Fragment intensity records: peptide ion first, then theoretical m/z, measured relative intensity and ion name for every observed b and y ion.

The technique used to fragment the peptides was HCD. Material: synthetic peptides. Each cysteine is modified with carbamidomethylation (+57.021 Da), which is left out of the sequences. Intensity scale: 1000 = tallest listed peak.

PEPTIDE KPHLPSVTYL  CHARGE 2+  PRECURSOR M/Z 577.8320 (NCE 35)
-----
m/z 132.102: 430 [y1+]
m/z 226.155: 390 [b2+]
m/z 295.165: 1000 [y2+]
m/z 330.695: 100 [b6++]
m/z 363.214: 170 [b3+]
m/z 380.229: 110 [b7++]
m/z 430.753: 360 [b8++]
m/z 476.298: 810 [b4+]
m/z 512.285: 50 [b9++]
m/z 573.351: 60 [b5+]
m/z 660.383: 260 [b6+]
m/z 679.366: 100 [y6+]
m/z 759.451: 660 [b7+]
m/z 860.499: 900 [b8+]
m/z 1023.562: 170 [b9+]
-----

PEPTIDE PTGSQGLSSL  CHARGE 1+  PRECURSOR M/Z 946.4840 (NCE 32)
-----
m/z 199.108: 380 [b2+]
m/z 219.134: 120 [y2+]
m/z 256.129: 440 [b3+]
m/z 306.166: 120 [y3+]
m/z 343.161: 750 [b4+]
m/z 419.250: 40 [y4+]
m/z 471.220: 1000 [b5+]
m/z 476.271: 100 [y5+]
m/z 528.241: 580 [b6+]
m/z 604.330: 250 [y6+]
m/z 641.325: 900 [b7+]
m/z 691.362: 50 [y7+]
m/z 728.357: 490 [b8+]
m/z 748.384: 110 [y8+]
m/z 815.389: 300 [b9+]
m/z 849.431: 100 [y9+]
-----

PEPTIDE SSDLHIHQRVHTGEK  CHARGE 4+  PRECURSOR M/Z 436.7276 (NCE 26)
-----
m/z 147.113: 60 [y1+]
m/z 175.071: 120 [b2+]
m/z 290.098: 30 [b3+]
m/z 333.177: 10 [y3+]
m/z 364.528: 20 [y9+++]
m/z 402.223: 40 [y10+++]
m/z 434.225: 20 [y4+]
m/z 447.909: 230 [y11+++]
m/z 477.759: 50 [y8++]
m/z 485.604: 260 [y12+++]
m/z 523.946: 1000 [y13+++]
m/z 533.266: 30 [b14+++]
m/z 540.241: 20 [b5+]
m/z 546.289: 170 [y9++]
m/z 552.957: 920 [y14+++]
m/z 602.831: 150 [y10++]
m/z 671.360: 120 [y11++]
m/z 727.902: 10 [y12++]
-----

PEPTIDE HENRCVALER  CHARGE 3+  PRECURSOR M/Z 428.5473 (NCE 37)
-----
m/z 175.119: 940 [y1+]
m/z 267.109: 240 [b2+]
m/z 269.130: 240 [b4++]
m/z 304.162: 160 [y2+]
m/z 349.145: 160 [b5++]
m/z 381.152: 40 [b3+]
m/z 398.680: 190 [b6++]
m/z 417.246: 320 [y3+]
m/z 434.198: 270 [b7++]
m/z 452.245: 70 [y7++]
m/z 488.283: 750 [y4+]
m/z 490.740: 40 [b8++]
m/z 509.267: 640 [y8++]
m/z 537.253: 80 [b4+]
m/z 573.788: 1000 [y9++]
m/z 587.351: 310 [y5+]
m/z 747.382: 330 [y6+]
m/z 796.352: 20 [b6+]
m/z 867.389: 70 [b7+]
-----

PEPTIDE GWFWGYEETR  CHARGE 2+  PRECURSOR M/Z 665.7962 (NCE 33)
-----
m/z 175.119: 60 [y1+]
m/z 244.108: 890 [b2+]
m/z 276.167: 150 [y2+]
m/z 391.176: 150 [b3+]
m/z 405.209: 70 [y3+]
m/z 470.712: 20 [y7++]
m/z 534.252: 110 [y4+]
m/z 544.246: 10 [y8++]
m/z 577.256: 40 [b4+]
m/z 634.277: 10 [b5+]
m/z 697.315: 150 [y5+]
m/z 754.337: 1000 [y6+]
m/z 940.416: 690 [y7+]
m/z 1087.484: 350 [y8+]
-----

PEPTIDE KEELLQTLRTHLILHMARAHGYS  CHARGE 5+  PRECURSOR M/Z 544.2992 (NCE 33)
-----
m/z 106.050: 634 [y1+]
m/z 194.097: 43 [b3++]
m/z 258.145: 161 [b2+]
m/z 269.113: 236 [y2+]
m/z 371.221: 75 [b9+++]
m/z 381.188: 280 [y7++]
m/z 387.187: 194 [b3+]
m/z 419.217: 54 [y11+++]
m/z 450.589: 86 [b11+++]
m/z 463.194: 54 [y4+]
m/z 500.271: 624 [b4+]
m/z 515.238: 645 [y9++]
m/z 571.780: 591 [y10++]
m/z 606.851: 107 [b10++]
m/z 613.356: 1000 [b5+]
m/z 626.009: 194 [y16+++]
m/z 628.322: 376 [y11++]
m/z 659.692: 559 [y17+++]
m/z 675.380: 688 [b11++]
m/z 684.864: 151 [y12++]
m/z 702.378: 505 [y18+++]
m/z 728.753: 107 [b18+++]
m/z 731.922: 344 [b12++]
m/z 740.072: 258 [y19+++]
m/z 761.369: 441 [y7+]
m/z 777.767: 107 [y20+++]
m/z 788.464: 107 [b13++]
m/z 817.125: 97 [b21+++]
m/z 845.007: 75 [b14++]
m/z 892.409: 430 [y8+]
m/z 1029.468: 194 [y9+]
m/z 1142.552: 97 [y10+]
-----

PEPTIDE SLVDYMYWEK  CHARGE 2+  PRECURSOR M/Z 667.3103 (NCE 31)
-----
m/z 147.113: 90 [y1+]
m/z 201.123: 1000 [b2+]
m/z 276.155: 120 [y2+]
m/z 300.192: 80 [b3+]
m/z 415.219: 60 [b4+]
m/z 462.235: 400 [y3+]
m/z 625.298: 370 [y4+]
m/z 756.339: 280 [y5+]
m/z 919.402: 470 [y6+]
m/z 1034.429: 870 [y7+]
m/z 1133.497: 670 [y8+]
-----

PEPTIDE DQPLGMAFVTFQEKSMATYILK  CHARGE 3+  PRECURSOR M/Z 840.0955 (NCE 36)
-----
m/z 147.113: 320 [y1+]
m/z 187.144: 20 [y3++]
m/z 244.093: 1000 [b2+]
m/z 260.197: 360 [y2+]
m/z 341.146: 160 [b3+]
m/z 373.281: 120 [y3+]
m/z 454.230: 40 [b4+]
m/z 511.251: 30 [b5+]
m/z 527.802: 10 [y9++]
m/z 536.344: 90 [y4+]
m/z 592.323: 20 [y10++]
m/z 637.392: 100 [y5+]
m/z 642.292: 10 [b6+]
m/z 656.352: 20 [y11++]
m/z 708.429: 90 [y6+]
m/z 713.329: 20 [b7+]
m/z 729.887: 100 [y12++]
m/z 780.411: 160 [y13++]
m/z 829.945: 110 [y14++]
m/z 839.470: 70 [y7+]
m/z 903.479: 190 [y15++]
m/z 926.502: 180 [y8+]
m/z 938.997: 180 [y16++]
m/z 1004.518: 60 [y17++]
m/z 1033.028: 370 [y18++]
m/z 1054.597: 100 [y9+]
m/z 1089.571: 150 [y19++]
m/z 1138.097: 210 [y20++]
m/z 1183.639: 90 [y10+]
m/z 1311.698: 50 [y11+]
m/z 1458.766: 20 [y12+]
-----